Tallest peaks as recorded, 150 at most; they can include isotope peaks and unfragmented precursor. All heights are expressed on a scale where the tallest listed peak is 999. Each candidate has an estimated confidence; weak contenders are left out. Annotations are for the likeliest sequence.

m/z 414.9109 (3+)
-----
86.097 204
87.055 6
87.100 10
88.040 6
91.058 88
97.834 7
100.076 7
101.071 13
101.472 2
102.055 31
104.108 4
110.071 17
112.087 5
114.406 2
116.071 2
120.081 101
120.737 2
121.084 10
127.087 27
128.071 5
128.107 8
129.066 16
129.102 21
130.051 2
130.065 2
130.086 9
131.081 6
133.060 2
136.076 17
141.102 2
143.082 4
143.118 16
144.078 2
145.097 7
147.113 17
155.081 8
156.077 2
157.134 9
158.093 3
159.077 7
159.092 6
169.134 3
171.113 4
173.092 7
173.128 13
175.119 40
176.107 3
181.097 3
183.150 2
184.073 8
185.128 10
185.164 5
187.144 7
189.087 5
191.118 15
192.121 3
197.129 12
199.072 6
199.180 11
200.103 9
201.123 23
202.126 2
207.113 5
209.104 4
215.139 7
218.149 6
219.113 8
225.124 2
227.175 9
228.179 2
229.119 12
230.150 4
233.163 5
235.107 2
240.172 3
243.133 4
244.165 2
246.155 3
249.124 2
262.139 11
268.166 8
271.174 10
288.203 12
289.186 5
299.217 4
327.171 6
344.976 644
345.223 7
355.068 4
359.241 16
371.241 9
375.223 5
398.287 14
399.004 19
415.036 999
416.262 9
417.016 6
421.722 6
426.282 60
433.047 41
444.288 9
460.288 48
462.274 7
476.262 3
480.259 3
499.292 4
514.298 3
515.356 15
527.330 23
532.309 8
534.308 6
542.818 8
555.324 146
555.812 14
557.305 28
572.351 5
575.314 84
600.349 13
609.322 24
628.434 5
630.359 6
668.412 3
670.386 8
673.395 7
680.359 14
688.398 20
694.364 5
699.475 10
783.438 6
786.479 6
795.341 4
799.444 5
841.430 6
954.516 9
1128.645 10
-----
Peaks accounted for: immonium L/I (86.097), immonium L/I 13C (87.100), immonium D (88.040), immonium E (102.055), immonium R-NH3 (112.087), b2-NH3²⁺ (120.081), y1-NH3 (158.093), y1 (175.119), y2-NH3 (271.174), y2 (288.203), a3 (299.217), y3 (359.241), a4 (398.287), b4 (426.282), y4 (460.288), a5 (527.330), b5 (555.324), y5-H2O (557.305), y5 (575.314), b6 (668.412), y6-H2O (670.386), y6 (688.398), b7 (783.438)
Rank 1: RVAVEIDTALR (prob. 99%)
Modifications: none; Calculated mass: 1241.7092 Da; Intensity explained: 26%; Bond coverage: 7 of 10; Protein match: DNA 3'-5' helicase II (DT376_02095, A0A367MH91); Residues: 640-650; Stretches of unproven order: R1-V4

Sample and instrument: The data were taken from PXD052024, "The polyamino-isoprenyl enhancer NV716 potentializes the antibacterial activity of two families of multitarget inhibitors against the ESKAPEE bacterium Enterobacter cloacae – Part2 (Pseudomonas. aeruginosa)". Organism(s): Pseudomonas aeruginosa BWHPSA046. The sample: strain: PAO1; material: total cell lysate; extract: streptavidin enrichment of desthiobiotin-clicked proteins. Enzyme: trypsin. Run on Q Exactive Plus. Where isotope peaks gave a fragment's charge, it was converted to its singly charged m/z.